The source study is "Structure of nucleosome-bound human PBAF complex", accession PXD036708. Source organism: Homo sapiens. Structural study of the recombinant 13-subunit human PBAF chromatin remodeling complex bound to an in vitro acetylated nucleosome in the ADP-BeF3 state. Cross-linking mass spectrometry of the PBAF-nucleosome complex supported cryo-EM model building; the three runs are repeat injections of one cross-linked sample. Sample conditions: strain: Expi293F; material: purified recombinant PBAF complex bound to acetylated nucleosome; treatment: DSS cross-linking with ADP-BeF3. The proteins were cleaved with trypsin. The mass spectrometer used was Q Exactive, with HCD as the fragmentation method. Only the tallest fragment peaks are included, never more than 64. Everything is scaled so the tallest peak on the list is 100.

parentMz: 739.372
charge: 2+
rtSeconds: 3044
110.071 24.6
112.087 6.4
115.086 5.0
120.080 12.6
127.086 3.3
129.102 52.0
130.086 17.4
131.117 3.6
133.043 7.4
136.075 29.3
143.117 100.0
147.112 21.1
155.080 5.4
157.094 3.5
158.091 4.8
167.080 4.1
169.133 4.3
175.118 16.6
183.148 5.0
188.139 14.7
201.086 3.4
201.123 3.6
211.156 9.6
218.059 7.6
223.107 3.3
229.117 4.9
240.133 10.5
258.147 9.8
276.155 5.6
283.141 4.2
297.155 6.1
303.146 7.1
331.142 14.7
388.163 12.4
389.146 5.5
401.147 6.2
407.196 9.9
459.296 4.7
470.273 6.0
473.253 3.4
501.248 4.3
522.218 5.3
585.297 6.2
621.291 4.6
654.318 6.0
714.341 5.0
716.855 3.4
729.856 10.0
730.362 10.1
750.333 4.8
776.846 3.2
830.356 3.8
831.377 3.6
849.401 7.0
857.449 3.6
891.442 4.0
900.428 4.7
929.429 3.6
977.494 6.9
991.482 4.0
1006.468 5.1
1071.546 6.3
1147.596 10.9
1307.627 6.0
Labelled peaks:
ion	m/z
y1 +K	147.112
y2 +E	276.155
y3 +M	407.196
y4 +D	522.218
y5 +V	621.291
y6 +E	750.333
y7 +V	849.401
y8 +K	977.494
y10 +GL	1147.596
y11 +C(cam)	1307.627
y11²⁺	654.318
b2 +(cam)-LC(cam)	331.142
b3 +G	388.163
b4 +L	501.248
b7 +KVE	857.449
b9 +VD	1071.546
y1-H2O	129.102
y1-NH3	130.086
y2-H2O	258.147
a1	143.117
a2	303.146
a4	473.253
p-H2O²⁺	730.362
int VE-CO	201.123
int C(cam)G	218.059
int VE	229.117
immonium C(cam)	133.043
Peptide: (cam)-LC(cam)GLKVEVDMEK
Confidence: 90%
Formula: C62H108N16O21S2
Theoretical neutral mass: 1476.7316 Da
Matched intensity: 58%
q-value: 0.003
Protein match: SWI/SNF-related matrix-associated actin-dependent regulator of chromatin subfamily E member 1 (SMARCE1, Q969G3)
Residues: 273-284
Species: Homo sapiens
Residues whose order the peaks leave open: none